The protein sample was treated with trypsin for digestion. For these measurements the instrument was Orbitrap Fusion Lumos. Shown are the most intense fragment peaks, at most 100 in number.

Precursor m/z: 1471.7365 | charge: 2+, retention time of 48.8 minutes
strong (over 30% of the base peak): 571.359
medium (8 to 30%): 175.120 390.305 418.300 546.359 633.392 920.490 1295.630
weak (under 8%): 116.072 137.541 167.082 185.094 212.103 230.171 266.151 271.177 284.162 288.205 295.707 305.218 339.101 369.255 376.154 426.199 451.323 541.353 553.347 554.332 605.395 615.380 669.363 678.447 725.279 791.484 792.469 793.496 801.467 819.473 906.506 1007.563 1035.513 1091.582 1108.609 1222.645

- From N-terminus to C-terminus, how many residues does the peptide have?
  It has 23 residues.

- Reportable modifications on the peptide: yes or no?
  Yes, it has a TMTpro tag on the N-terminus.

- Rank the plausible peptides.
  1. (tmtpro)-IQSWSTTNPNVDPYDAYDPSVLR, 99%

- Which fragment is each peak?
  y5+ 571.359; b1+ 418.300; y11+ 1295.630; y8+ 920.490; b2+ 546.359; b3+ 633.392; y1+ 175.120; a1+ 390.305; y5-NH3+ 554.332; intact tag 305.218; b5+ 906.506; y5-H2O+ 553.347; b4+ 819.473; internal PSV 284.162; internal PYDAYD 725.279; internal PSV-H2O 266.151; b8+ 1222.645; a3+ 605.395; internal DPY 376.154; y6-NH3+ 669.363; y2+ 288.205; b3-H2O+ 615.380; internal PNVD 426.199; b4-H2O+ 801.467; b7+ 1108.609; b7-NH3+ 1091.582; internal PS-H2O 167.082; internal PS 185.094; y2-NH3+ 271.177; y9+ 1035.513; internal NP 212.103

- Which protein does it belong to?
  Striatin (Strn, O55106), residues 540 to 562.

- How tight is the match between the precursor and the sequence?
  A theoretical m/z of 1471.7282 puts the error at +5.6 ppm.